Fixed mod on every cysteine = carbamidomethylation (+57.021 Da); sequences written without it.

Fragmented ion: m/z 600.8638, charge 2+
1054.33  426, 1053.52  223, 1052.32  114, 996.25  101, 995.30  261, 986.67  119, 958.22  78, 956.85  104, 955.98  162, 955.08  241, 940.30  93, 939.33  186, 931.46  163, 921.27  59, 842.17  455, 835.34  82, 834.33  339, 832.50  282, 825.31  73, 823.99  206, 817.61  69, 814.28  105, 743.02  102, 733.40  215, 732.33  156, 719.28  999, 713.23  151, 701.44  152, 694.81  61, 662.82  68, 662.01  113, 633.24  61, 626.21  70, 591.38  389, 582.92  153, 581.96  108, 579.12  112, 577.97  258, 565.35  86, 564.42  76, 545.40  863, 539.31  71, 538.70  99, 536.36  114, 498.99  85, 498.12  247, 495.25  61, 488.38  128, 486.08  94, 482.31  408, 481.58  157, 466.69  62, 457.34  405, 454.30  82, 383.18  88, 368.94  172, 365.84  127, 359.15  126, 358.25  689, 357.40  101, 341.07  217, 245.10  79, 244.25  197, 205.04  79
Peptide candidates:
- AVVVLGSSEIVK	99%
Elemental formula: C54H97N13O17 | Precursor error: +0.4 ppm | Explained intensity: 39% | Backbone bonds with an ion: 9 of 11 | Measured neutral mass: 1199.713 Da
Interpreted peaks: a4 or y3-18 (341.07) | b4 (368.94) | a5 (454.30) | y9-18^2 (457.34) | b5 (482.31) | y4 (488.38) | b6 (539.31) | y11^2 (565.35) | parent-18^2 (591.38) | b7 (626.21) | b8 (713.23) | y7 (719.28) | y8-18 or a9 (814.28) | b9-17 (825.31) | y8 (832.50) | b9 (842.17) | y9 (931.46) | b11 (1054.33)

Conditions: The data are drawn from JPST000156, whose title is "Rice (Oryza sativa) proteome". Organism: Oryza sativa. Sample details: material: undifferentiated cultured cells; extract: tryptic digest; fraction: SCX fraction 2. Cleaved with trypsin. The peptides were measured on LTQ Orbitrap. The fragment scans are low resolution (about ±0.5 m/z).